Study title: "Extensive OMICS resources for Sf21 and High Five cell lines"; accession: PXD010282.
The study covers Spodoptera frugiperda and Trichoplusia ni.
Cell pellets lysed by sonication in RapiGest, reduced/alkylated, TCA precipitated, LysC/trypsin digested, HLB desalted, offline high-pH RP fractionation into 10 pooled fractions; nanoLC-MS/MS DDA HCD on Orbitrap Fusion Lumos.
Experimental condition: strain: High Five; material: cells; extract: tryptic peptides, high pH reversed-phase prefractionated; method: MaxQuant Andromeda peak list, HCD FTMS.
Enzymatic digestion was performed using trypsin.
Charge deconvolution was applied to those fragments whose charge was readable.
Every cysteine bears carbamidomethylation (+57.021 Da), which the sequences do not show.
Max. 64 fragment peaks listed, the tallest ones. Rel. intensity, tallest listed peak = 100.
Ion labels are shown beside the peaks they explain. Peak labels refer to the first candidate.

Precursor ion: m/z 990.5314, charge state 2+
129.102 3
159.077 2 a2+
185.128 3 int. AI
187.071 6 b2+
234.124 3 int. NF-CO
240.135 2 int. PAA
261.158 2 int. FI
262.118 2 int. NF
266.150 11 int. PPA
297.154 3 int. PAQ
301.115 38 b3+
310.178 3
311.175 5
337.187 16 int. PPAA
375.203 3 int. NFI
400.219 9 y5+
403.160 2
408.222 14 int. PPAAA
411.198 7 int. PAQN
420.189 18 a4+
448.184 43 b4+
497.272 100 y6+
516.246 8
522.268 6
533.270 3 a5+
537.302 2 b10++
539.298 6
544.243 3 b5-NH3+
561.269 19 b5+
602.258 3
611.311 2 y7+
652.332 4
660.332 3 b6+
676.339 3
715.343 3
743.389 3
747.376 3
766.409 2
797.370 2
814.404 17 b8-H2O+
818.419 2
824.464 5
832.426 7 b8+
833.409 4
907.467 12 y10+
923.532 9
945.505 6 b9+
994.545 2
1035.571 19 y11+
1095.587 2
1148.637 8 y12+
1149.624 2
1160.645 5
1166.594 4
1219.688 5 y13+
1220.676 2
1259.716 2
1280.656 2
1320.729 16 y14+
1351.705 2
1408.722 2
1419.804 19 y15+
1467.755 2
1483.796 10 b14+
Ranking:
#1 DANFIVTAIKPAQNPPAAAA [99%]
Mods: none
Species: Trichoplusia ni
Order not fixed by the main ion series: D1-A2, P11-Q13, P16-A20